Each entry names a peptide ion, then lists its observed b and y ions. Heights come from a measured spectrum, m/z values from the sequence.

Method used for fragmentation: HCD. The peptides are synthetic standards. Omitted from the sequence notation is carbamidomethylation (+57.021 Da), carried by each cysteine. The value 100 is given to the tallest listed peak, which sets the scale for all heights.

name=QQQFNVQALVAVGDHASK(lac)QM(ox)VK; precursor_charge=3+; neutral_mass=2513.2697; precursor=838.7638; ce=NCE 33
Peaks
1188.5677 [100] [y10]
147.1128 [96] [y1]
1358.6732 [71] [y12]
257.1244 [69] [b2]
818.4155 [62] [b15^2]
821.4351 [49] [y15^2]
885.4644 [39] [y16^2]
679.8403 [37] [y12^2]
1457.7417 [35] [y13]
808.4233 [34] [y6]
1016.5193 [34] [y8]
879.4604 [30] [y7]
1287.6361 [29] [y11]
721.3913 [27] [y5]
393.2166 [24] [y3]
246.1812 [24] [y2]
992.0200 [23] [y18^2]
385.1830 [23] [b3]
934.9986 [22] [y17^2]
997.5081 [22] [b18^2]
594.7875 [21] [y10^2]
1065.5542 [17] [y19^2]
729.3745 [16] [y13^2]

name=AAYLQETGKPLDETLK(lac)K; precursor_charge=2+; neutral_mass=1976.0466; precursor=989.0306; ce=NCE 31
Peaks
306.1448 [100] [b3]
1015.5670 [76] [y8]
347.2289 [51] [y2]
1200.6835 [31] [y10]
1301.7311 [31] [y11]
147.1128 [22] [y1]
1430.7737 [20] [y12]
419.2289 [18] [b4]
759.3777 [16] [b14^2]
690.4033 [13] [y5]
561.3607 [13] [y4]
547.2875 [11] [b5]
676.3301 [9] [b6]
508.2871 [9] [y8^2]
460.3130 [9] [y3]
805.4302 [8] [y6]
143.0815 [6] [b2]
918.5142 [4] [y7]
1172.6310 [4] [b11]
1558.8323 [4] [y13]
600.8453 [4] [y10^2]
1416.7006 [3] [b13]
962.4942 [3] [b9]
572.3346 [3] [y9^2]
1287.6580 [2] [b12]
953.5120 [2] [y16^2]
836.4618 [1] [y14^2]
917.9935 [1] [y15^2]

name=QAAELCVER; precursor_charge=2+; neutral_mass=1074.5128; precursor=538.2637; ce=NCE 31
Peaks
175.1190 [100] [y1]
563.2606 [71] [y4]
876.4244 [52] [y7]
676.3447 [44] [y5]
200.1030 [33] [b2]
403.2299 [31] [y3]
805.3873 [29] [y6]
304.1616 [18] [y2]
513.2667 [9] [b5]
947.4615 [8] [y8]
271.1401 [7] [b3]
438.7158 [4] [y7^2]
338.6760 [2] [y5^2]

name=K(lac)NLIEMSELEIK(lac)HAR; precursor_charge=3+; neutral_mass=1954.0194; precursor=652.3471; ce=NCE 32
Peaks
315.1663 [100] [b2]
383.2150 [70] [y3]
428.2504 [61] [b3]
825.4577 [57] [y6]
583.3311 [56] [y4]
175.1190 [54] [y1]
643.3321 [50] [y10^2]
696.4152 [39] [y5]
938.5418 [35] [y7]
764.3954 [34] [y12^2]
1154.6165 [31] [y9]
707.8534 [26] [y11^2]
1067.5844 [24] [y8]
246.1561 [23] [y2]
1414.6995 [22] [y11]
577.8118 [21] [y9^2]
820.9374 [19] [y13^2]
348.7112 [14] [y5^2]
413.2325 [12] [y6^2]
192.1111 [11] [y3^2]
670.3770 [10] [b5]
1285.6569 [10] [y10]
877.9589 [8] [y14^2]
541.3344 [7] [b4]
292.1692 [6] [y4^2]
401.2124 [5] [b6^2]
801.4175 [4] [b6]
509.2497 [3] [b8^2]
214.6288 [3] [b3^2]
1259.6188 [3] [b10]
469.7745 [2] [y7^2]
1017.4921 [1] [b8]
1527.7836 [1] [y12]
534.2958 [1] [y8^2]

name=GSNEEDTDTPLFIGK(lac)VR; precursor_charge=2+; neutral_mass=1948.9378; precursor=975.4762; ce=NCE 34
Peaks
1001.6143 [100] [y8]
531.3250 [49] [y4]
1102.6619 [45] [y9]
1433.7634 [28] [y12]
1217.6888 [26] [y10]
644.4090 [25] [y5]
1318.7366 [23] [y11]
791.4774 [22] [y6]
175.1190 [20] [y1]
1562.8060 [13] [y13]
388.1463 [8] [b4]
274.1874 [7] [y2]
904.5615 [5] [y7]
733.2635 [4] [b7]
517.1889 [3] [b5]
1691.8486 [3] [y14]
259.1037 [3] [b3]
145.0608 [2] [b2]
632.2158 [2] [b6]
474.3035 [2] [y3]

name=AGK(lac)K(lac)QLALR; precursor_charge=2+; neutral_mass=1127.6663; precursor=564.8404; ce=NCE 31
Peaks
800.4988 [100] [y6]
329.1819 [54] [b3]
600.3828 [54] [y5]
472.3242 [35] [y4]
359.2401 [28] [y3]
175.1190 [26] [y1]
529.3218 [18] [y8^2]
288.2030 [18] [y2]
500.8111 [14] [y7^2]
129.0659 [9] [b2]
1000.6149 [9] [y7]
400.7531 [5] [y6^2]
657.3566 [4] [b5]
770.4407 [3] [b6]
300.6950 [2] [y5^2]
841.4778 [2] [b7]
1057.6365 [1] [y8]
954.5618 [1] [b8]

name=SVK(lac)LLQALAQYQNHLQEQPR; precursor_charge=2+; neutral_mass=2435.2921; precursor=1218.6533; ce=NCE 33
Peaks
387.2238 [100] [b3]
1511.7350 [49] [y12]
1312.6393 [49] [y10]
1440.6979 [45] [y11]
500.3079 [37] [b4]
1695.8562 [36] [y14]
272.1717 [31] [y2]
1624.8190 [31] [y13]
812.4876 [25] [b7]
1149.5759 [24] [y9]
1021.5174 [24] [y8]
1823.9147 [22] [y15]
907.4744 [20] [y7]
657.3315 [20] [y5]
400.2303 [19] [y3]
175.1190 [19] [y1]
770.4155 [16] [y6]
1936.9988 [14] [y16]
529.2729 [13] [y4]
613.3920 [12] [b5]

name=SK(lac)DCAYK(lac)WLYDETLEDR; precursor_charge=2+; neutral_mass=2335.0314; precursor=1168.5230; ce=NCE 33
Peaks
1339.6165 [100] [y10]
1040.4531 [76] [y8]
1153.5371 [62] [y9]
1539.7325 [47] [y11]
175.1190 [44] [y1]
403.1823 [39] [b3]
762.3629 [37] [y6]
877.3898 [32] [y7]
288.1554 [30] [b2]
290.1459 [24] [y2]

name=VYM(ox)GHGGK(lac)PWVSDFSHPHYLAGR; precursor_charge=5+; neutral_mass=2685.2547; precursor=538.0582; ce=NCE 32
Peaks
175.1190 [100] [y1]
693.8311 [92] [y12^2]
813.4366 [65] [y7]
694.3268 [58] [b12^2]
743.3653 [31] [y13^2]
650.3151 [27] [y11^2]
407.2219 [25] [y7^2]
590.2900 [23] [y15^3]
410.1744 [22] [b3]
508.2369 [21] [b9^2]
459.7105 [19] [b8^2]
579.3250 [18] [y5]
519.2674 [17] [y9^2]
263.1390 [17] [b2]
918.4138 [17] [b8]
303.1775 [16] [y3]
331.1418 [12] [b6^2]
592.8016 [12] [y10^2]
434.2096 [12] [b11^3]
884.9313 [8] [y15^2]
232.1404 [8] [y2]
475.7514 [8] [y8^2]
836.4050 [6] [y14^2]
462.8898 [5] [y12^3]
716.3839 [5] [y6]
950.4955 [4] [y8]
650.8108 [4] [b11^2]
1387.6464 [2] [b12]
604.2548 [2] [b5]
1037.5276 [2] [y9]
601.2766 [1] [b10^2]

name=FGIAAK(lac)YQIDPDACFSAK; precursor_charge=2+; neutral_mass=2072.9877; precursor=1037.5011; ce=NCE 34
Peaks
147.1128 [100] [y1]
218.1499 [57] [y2]
452.2504 [49] [y4]
318.1812 [49] [b3]
205.0972 [41] [b2]
305.1819 [36] [y3]

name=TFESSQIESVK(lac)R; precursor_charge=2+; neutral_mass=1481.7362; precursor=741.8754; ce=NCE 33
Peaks
175.1190 [100] [y1]
1105.5848 [87] [y9]
1234.6273 [74] [y10]
690.3781 [73] [y5]
249.1234 [59] [b2]
803.4622 [59] [y6]
1018.5527 [48] [y8]
561.3355 [44] [y4]
931.5207 [33] [y7]
378.1660 [16] [b3]
375.2350 [14] [y2]
474.3035 [8] [y3]
465.1980 [5] [b4]
793.3727 [2] [b7]
680.2886 [2] [b6]
552.2300 [2] [b5]

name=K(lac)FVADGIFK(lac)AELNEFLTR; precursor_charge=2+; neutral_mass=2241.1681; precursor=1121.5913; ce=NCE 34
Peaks
1439.7529 [100] [y11]
348.1918 [70] [b2]
1092.5684 [67] [y9]
447.2602 [60] [b3]
1292.6844 [53] [y10]
1609.8584 [49] [y13]
1795.9225 [38] [y15]
1021.5313 [31] [y8]
1021.5333 [31] [y17^2]
892.4887 [29] [y7]
1724.8854 [28] [y14]
175.1190 [25] [y1]
536.3191 [19] [y4]
779.4046 [16] [y6]
1894.9908 [14] [y16]
276.1666 [10] [y2]
665.3617 [10] [y5]
1552.8369 [10] [y12]
389.2507 [8] [y3]
518.2973 [8] [b4]
633.3243 [6] [b5]
690.3457 [4] [b6]
803.4298 [3] [b7]
950.4982 [2] [b8]

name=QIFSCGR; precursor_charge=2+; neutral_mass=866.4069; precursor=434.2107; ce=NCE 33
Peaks
626.2715 [100] [y5]
479.2031 [70] [y4]
392.1711 [21] [y3]
175.1190 [19] [y1]
232.1404 [9] [y2]
739.3556 [7] [y6]
242.1499 [4] [b2]
313.6394 [3] [y5^2]

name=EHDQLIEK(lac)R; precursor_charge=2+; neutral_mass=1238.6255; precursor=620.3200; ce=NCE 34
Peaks
973.5313 [100] [y7]
267.1088 [51] [b2]
858.5043 [48] [y6]
617.3617 [44] [y4]
730.4457 [39] [y5]
375.2350 [38] [y2]
504.2776 [34] [y3]
175.1190 [32] [y1]
555.7988 [22] [y8^2]
382.1357 [17] [b3]
510.1943 [9] [b4]
623.2784 [7] [b5]
736.3624 [3] [b6]